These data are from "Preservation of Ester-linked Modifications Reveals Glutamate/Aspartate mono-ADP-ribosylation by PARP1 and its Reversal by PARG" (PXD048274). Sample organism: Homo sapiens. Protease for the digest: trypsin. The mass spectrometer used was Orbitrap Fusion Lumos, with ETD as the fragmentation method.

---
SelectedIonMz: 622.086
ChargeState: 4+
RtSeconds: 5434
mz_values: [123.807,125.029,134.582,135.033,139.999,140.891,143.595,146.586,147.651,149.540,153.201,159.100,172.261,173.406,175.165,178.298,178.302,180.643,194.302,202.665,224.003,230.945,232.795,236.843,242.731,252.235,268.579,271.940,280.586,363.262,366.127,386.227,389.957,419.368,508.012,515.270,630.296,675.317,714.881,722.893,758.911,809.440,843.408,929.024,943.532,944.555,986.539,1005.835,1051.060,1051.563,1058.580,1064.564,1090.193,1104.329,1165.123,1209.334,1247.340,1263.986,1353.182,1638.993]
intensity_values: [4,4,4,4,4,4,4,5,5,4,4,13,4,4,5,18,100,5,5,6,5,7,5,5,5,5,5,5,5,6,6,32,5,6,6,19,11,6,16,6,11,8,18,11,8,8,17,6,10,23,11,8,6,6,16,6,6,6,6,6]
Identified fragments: z1 +R = 159.100 | z3 +NI = 386.227 | z4 +E = 515.270 | z5 +D = 630.296 | z7 +NV = 843.408 | z12 2+ = 714.881 | c9 = 1058.580 | c16 2+ = 929.024 | c17 2+ +D = 986.539 | c18 2+ +E = 1051.060 | c18 2+ isotope = 1051.563
ID: TLQEQLEKAKESLKNVDENIR
Probability: 90%
Close rivals: none close
Mods: none
Theoretical neutral mass: 2484.3184 Da
Backbone bonds with an ion: 6 of 20
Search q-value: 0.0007
Protein match: Pinin (PNN, Q9H307)
Protein positions: 7-27